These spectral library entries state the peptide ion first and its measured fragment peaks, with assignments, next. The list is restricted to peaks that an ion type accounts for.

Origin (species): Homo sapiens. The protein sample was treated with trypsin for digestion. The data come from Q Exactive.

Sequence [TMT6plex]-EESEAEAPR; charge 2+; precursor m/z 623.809
175.118 (100) = y1
775.365 (94) = b5
230.170 (88) = intact tag
704.327 (87) = b4
904.407 (85) = b6
255.144 (81) = y2-NH3
343.208 (60) = y3
272.171 (37) = y2
676.332 (37) = a4
488.254 (35) = b2
158.092 (35) = y1-NH3
876.411 (33) = a6
359.212 (33) = b1
543.287 (31) = y5
575.287 (31) = b3
759.361 (29) = y7
888.404 (27) = y8
331.217 (26) = a1
326.181 (22) = y3-NH3
975.443 (20) = b7
112.087 (19) = imm(R-NH3)
201.087 (16) = int EA
747.373 (13) = a5
217.081 (11) = int ES
460.258 (11) = a2
547.291 (11) = a3
557.276 (9) = b3-H2O
199.070 (8) = int ES-H2O
686.318 (8) = b4-H2O
157.107 (7) = y1-H2O
870.393 (7) = y8-H2O
Confidence in the match: confident, 99%

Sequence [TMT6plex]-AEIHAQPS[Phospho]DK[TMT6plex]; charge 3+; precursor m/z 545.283
110.071 (100) = imm(H)
543.333 (89) = b3
430.249 (73) = b2
340.700 (40) = b4 2+
230.170 (36) = intact tag
376.275 (34) = y1
515.339 (20) = a3
657.376 (20) = y4-H3PO4
680.392 (16) = b4
402.254 (11) = a2
560.324 (10) = y3-H3PO4
301.207 (10) = b1
652.396 (8) = a4
491.302 (7) = y2
751.429 (7) = b5
209.103 (5) = int HA
376.220 (5) = b5 2+
273.212 (4) = a1
723.434 (2) = a5
440.247 (2) = b6 2+
251.150 (2) = int IH
856.470 (2) = y6-H3PO4
181.108 (1) = int HA-CO
879.486 (1) = b6
200.103 (1) = int AQ
658.299 (1) = y3
525.322 (1) = b3-H2O
Confidence in the match: confident, 99%

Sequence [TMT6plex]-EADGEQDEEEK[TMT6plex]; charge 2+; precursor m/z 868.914
230.170 (100) = intact tag
545.276 (55) = b3
376.275 (29) = y1
359.212 (28) = b1
331.218 (25) = a1
974.424 (21) = b7
763.403 (18) = y4
1192.550 (14) = y8
505.318 (14) = y2
731.341 (13) = b5
430.249 (11) = b2
634.359 (8) = y3
703.348 (8) = a5
878.433 (7) = y5
402.255 (7) = a2
602.300 (5) = b4
Confidence in the match: confident, 99%

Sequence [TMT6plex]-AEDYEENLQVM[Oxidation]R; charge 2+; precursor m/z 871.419
230.169 (100) = intact tag
175.118 (38) = y1
136.075 (19) = imm(Y)
839.415 (16) = parent-CH4SO 2+
545.276 (16) = b3
1133.557 (15) = y9-CH4SO
708.337 (13) = b4
1080.462 (11) = b7
837.384 (11) = b5
273.211 (10) = a1
966.426 (9) = b6
158.092 (9) = y1-NH3
301.205 (8) = b1
258.155 (6) = y2-CH4SO
112.086 (6) = imm(R-NH3)
Confidence in the match: confident, 99%

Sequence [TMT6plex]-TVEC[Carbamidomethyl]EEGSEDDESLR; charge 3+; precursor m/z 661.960
559.328 (100) = b3
430.286 (60) = b2
175.119 (52) = y1
230.170 (47) = intact tag
331.217 (47) = b1
504.277 (44) = y4
719.359 (39) = b4
734.330 (35) = y6
619.304 (34) = y5
691.364 (29) = a4
375.235 (27) = y3
848.401 (26) = b5
1007.426 (25) = y9
199.071 (25) = int SE-H2O
133.043 (23) = imm(C(cam))
531.334 (23) = a3
820.406 (20) = a5
402.291 (16) = a2
863.374 (16) = y7
158.092 (14) = y1-NH3
288.203 (11) = y2
217.082 (10) = int SE
950.402 (10) = y8
245.077 (10) = int ED
486.267 (9) = y4-H2O
227.066 (9) = int ED-H2O
271.176 (9) = y2-NH3
303.222 (9) = a1
845.363 (9) = y7-H2O
290.080 (8) = int EC[Carbamidomethyl]
173.128 (8) = int SL-CO
189.087 (8) = int SE-CO
358.208 (7) = y3-NH3
412.275 (7) = b2-H2O
201.123 (6) = int SL
1118.462 (6) = y10-H2O
Confidence in the match: confident, 99%